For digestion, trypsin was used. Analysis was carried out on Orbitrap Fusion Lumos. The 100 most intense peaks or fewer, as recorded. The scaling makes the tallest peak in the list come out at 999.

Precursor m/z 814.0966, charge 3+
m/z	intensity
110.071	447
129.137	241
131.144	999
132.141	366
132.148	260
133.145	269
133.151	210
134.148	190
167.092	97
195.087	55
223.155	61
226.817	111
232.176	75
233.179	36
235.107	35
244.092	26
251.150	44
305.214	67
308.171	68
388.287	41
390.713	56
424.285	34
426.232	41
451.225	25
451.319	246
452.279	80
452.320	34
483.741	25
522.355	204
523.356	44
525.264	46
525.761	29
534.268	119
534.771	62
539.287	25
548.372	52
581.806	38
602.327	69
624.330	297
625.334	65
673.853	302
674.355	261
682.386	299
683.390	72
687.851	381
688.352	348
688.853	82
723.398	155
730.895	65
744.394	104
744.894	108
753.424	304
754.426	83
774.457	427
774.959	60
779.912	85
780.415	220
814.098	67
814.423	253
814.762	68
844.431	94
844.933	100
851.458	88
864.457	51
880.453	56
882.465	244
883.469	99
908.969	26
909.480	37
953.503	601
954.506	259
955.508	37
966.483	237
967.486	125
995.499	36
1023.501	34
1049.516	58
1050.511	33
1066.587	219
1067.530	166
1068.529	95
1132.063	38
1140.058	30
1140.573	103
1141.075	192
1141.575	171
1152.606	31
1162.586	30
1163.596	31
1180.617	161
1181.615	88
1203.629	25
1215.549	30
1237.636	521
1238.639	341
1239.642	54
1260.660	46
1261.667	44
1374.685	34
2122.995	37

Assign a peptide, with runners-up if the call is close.
1. (tmtpro)-FGDVGADTLGHIAEAC(cam)AK(tmtpro) - very high

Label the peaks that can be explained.
131.144  reporter
953.503  y6
1237.636  b10
110.071  imm H
687.851  b11^2
132.141  reporter
688.352  b11^2 iso1
1238.639  b10 iso1
753.424  y4
682.386  y3
624.330  b3
133.145  reporter
132.148  reporter
954.506  y6 iso1
451.319  y1
882.465  y5
129.137  reporter
966.483  b7
780.415  b5
1066.587  y7
133.151  reporter
522.355  y2
134.148  reporter
1067.530  b8
1180.617  b9
723.398  b4
967.486  b7 iso1
744.894  b12^2 iso1
744.394  b12^2
844.933  b14^2 iso1
883.469  y5 iso1
167.092  internal GH-CO
1068.529  b8 iso1
844.431  b14^2
851.458  b6
1181.615  b9 iso1
779.912  b13^2
754.426  y4 iso1
688.853  b11^2 iso2
452.279  b1
683.390  y3 iso1
602.327  y8^2
308.171  internal LGH
814.098  p^3
305.214  tag ion
625.334  b3 iso1
223.155  internal HI-CO
1049.516  b8-H2O
195.087  internal GH
1239.642  b10 iso2
864.457  y5-H2O
1260.660  y9
251.150  internal HI
523.356  y2 iso1
1261.667  y9 iso1
955.508  y6 iso2
1374.685  b11
424.285  a1
452.320  y1 iso1
1050.511  b8-H2O iso1
244.092  internal GAD